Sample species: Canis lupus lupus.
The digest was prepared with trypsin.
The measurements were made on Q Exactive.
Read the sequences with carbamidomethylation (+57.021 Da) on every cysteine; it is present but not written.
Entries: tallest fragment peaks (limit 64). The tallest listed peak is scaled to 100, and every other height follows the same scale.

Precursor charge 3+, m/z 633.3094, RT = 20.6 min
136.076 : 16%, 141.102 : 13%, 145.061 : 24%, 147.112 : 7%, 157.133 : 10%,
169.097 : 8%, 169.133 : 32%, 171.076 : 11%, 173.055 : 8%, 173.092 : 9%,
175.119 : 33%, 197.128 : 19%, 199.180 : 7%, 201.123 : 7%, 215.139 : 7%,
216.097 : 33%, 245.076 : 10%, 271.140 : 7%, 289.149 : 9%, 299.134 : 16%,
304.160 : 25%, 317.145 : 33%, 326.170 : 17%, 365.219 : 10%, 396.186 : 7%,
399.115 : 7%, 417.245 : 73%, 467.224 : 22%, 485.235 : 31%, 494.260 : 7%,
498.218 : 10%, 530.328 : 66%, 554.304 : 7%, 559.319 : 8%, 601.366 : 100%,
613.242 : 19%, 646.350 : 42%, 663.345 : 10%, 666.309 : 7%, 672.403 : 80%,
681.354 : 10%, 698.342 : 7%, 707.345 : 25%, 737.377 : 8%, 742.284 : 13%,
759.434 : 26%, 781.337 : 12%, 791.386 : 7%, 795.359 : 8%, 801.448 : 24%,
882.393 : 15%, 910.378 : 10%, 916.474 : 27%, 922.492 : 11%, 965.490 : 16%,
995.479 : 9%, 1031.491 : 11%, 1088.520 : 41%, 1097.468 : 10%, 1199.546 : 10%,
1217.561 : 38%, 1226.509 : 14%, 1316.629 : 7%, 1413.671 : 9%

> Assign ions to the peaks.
{"175.119": "y1+", "304.160": "y2+", "417.245": "y3+", "530.328": "y4+", "601.366": "y5+", "672.403": "y6+", "801.448": "y7+", "916.474": "y8+", "1031.491": "y9+", "1088.520": "y10+", "1217.561": "y11+", "1316.629": "y12+", "1413.671": "y13+", "707.345": "y13++", "791.386": "y15++", "145.061": "b2+", "216.097": "b3+", "317.145": "b4+", "485.235": "b6+", "681.354": "b8+", "1097.468": "b12+", "1226.509": "b13+", "1199.546": "y11-H2O+", "698.342": "y13-H2O++", "299.134": "b4-H2O+", "396.186": "b5-H2O+", "467.224": "b6-H2O+", "663.345": "b8-H2O+", "289.149": "a4+", "141.102": "int. PA-CO", "169.097": "int. PA", "169.133": "int. PV-CO", "173.055": "int. GD", "173.092": "int. AT", "197.128": "int. PV", "245.076": "int. DE", "326.170": "int. PVE", "365.219": "int. PAPV", "494.260": "int. PAPVE", "498.218": "int. PVEGD", "613.242": "int. PVEGDD"}

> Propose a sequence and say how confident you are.
SGATPAPVEGDDEAALLER
Estimated confidence: 0.99
Other possibilities: none found